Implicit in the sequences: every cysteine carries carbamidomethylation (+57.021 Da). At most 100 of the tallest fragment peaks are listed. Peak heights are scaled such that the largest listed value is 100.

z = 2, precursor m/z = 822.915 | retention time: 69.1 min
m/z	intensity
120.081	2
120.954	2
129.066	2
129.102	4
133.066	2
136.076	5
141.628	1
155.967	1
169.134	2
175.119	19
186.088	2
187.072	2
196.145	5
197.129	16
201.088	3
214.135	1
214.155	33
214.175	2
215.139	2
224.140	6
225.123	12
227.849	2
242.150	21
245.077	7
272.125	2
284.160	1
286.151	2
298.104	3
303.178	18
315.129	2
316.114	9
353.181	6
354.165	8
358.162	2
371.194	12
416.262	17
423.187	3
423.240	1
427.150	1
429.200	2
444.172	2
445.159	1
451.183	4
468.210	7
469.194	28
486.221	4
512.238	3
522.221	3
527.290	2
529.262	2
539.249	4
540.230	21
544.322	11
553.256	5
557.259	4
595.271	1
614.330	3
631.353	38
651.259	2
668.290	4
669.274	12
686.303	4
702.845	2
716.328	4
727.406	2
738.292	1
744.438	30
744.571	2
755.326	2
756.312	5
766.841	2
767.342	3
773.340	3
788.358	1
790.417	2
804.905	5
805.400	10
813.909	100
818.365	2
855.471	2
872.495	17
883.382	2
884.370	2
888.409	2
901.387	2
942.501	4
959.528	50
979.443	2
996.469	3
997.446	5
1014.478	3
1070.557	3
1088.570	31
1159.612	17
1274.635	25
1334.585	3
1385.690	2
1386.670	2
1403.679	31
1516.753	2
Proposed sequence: QLEDAESQLSQLQR
P(correct): 0.99
Mods: none | Elemental formula: C67H113N21O27 | Monoisotopic mass: 1643.8115 Da | Matched intensity: 84% | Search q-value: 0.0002 | Protein match: Unc-54 (WBGene00117763, A0A2A6B7G8) | Protein positions: 1309-1322 | Organism: Pristionchus pacificus | Neutral mass: 1643.815 Da | Stretches of unproven order: none
Ions assigned: 175.119 is y1 | 303.178 is y2 | 416.262 is y3 | 544.322 is y4 | 631.353 is y5 | 744.438 is y6 | 872.495 is y7 | 959.528 is y8 | 1088.570 is y9 | 1159.612 is y10 | 1274.635 is y11 | 1403.679 is y12 | 1516.753 is y13 | 242.150 is b2 | 371.194 is b3 | 486.221 is b4 | 557.259 is b5 | 686.303 is b6 | 773.340 is b7 | 901.387 is b8 | 1014.478 is b9 | 286.151 is y2-NH3 | 527.290 is y4-NH3 | 614.330 is y5-NH3 | 727.406 is y6-NH3 | 855.471 is y7-NH3 | 942.501 is y8-NH3 | 1070.557 is y9-H2O | 224.140 is b2-H2O | 225.123 is b2-NH3 | 353.181 is b3-H2O | 354.165 is b3-NH3 | 468.210 is b4-H2O | 469.194 is b4-NH3 | 539.249 is b5-H2O | 540.230 is b5-NH3 | 668.290 is b6-H2O | 669.274 is b6-NH3 | 755.326 is b7-H2O | 756.312 is b7-NH3 | 883.382 is b8-H2O | 884.370 is b8-NH3 | 996.469 is b9-H2O | 997.446 is b9-NH3 | 214.155 is a2 | 529.262 is a5 | 813.909 is prec-H2O++ | 187.072 is internal-DA | 201.088 is internal-AE | 245.077 is internal-ED | 298.104 is internal-EDA-H2O | 316.114 is internal-EDA | 358.162 is internal-LED | 429.200 is internal-LEDA | 445.159 is internal-EDAE

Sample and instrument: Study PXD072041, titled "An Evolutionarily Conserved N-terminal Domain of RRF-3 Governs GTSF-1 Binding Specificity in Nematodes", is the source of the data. Organisms in this study: Caenorhabditis briggsae and Pristionchus pacificus. Experimental condition: material: whole animals (gravid adults); genotype: wild type; treatment: IgG control (rabbit IgG); time: adult; extract: immunoprecipitation. The protease used was trypsin. These are HCD spectra acquired on Q Exactive Plus.